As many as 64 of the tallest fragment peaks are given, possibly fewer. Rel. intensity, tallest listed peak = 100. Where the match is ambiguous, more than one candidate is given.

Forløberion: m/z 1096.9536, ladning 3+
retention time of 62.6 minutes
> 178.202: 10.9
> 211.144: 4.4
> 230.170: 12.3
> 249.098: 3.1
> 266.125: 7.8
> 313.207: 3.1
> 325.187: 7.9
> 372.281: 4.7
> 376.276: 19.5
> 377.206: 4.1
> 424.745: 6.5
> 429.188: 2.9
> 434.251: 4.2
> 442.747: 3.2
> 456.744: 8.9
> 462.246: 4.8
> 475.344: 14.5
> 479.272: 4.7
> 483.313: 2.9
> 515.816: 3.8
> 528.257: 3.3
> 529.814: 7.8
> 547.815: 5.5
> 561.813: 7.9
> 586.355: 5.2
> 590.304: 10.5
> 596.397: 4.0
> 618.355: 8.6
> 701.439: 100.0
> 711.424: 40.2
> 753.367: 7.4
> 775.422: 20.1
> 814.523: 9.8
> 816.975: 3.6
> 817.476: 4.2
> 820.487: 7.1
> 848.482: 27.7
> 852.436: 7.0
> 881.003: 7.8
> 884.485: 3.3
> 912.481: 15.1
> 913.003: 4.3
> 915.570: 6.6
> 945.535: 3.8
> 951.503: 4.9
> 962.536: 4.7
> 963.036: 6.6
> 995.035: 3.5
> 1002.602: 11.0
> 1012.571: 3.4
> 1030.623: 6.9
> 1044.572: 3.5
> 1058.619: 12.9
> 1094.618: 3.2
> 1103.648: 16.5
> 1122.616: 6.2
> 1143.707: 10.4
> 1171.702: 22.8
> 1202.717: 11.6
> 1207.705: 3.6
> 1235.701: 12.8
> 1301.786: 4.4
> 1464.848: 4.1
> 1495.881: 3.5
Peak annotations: y1 +K(+229.16) at 376.28; y2 +V at 475.34; y4 +PE at 701.44; y5 +I at 814.52; y6 +T at 915.57; y7 +S at 1002.60; y8 +T at 1103.65; y9 +V at 1202.72; y10 +V at 1301.79; y11 +Y at 1464.85; b1 +(+229.16)-M(+15.99) at 377.21; b5 at 775.42; b6 +H at 912.48; b6++ at 456.74; b8 +PL at 1122.62; b8++ at 561.81; b9 +I at 1235.70; b9++ at 618.36; b14++ at 913.00; b3-CH4SO at 483.31; b4-CH4SO at 596.40; b5-CH4SO at 711.42; b6-CH4SO at 848.48; b7-CH4SO at 945.54; b8-CH4SO at 1058.62; b9-CH4SO at 1171.70; b12-CH4SO at 1495.88; a6 at 884.49; a8 at 1094.62; a9 at 1207.71; int(PL) at 211.14; int(QH) at 266.13; int(PVQ) at 325.19; int(HQY) at 429.19; int(PVQH) at 462.25; int(HQYV) at 528.26; int(PVQHQ) at 590.30; int(PVQHQY) at 753.37; tag ion at 230.17
Best candidate: (+229.16)-M(+15.99)IGLDHPLIPVQHQYVVTSTIPEVK(+229.16) (confident, 99%)
Monoisotopic mass: 3287.8358 Da | Bonds covered: 15 of 24 | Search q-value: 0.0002 | Source protein: Dimethylglycine dehydrogenase, mitochondrial (Dmgdh, Q9DBT9) | Protein positions: 251-275 | Protein's organism: Mus musculus | Neutral mass: 3287.839 Da

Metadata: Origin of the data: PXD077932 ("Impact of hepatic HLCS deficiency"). The sample derives from Mus musculus. Conditions of this sample: run type: fraction series; material: liver; genotype: Hlcs floxed; time: 24 h fasted; tmt mix: eGFP-injected control and iCre-injected Hlcs liver knockout; fraction: 10. Proteins were proteolysed with trypsin. The mass spectrometer used was Orbitrap Fusion Lumos, with HCD as the fragmentation method.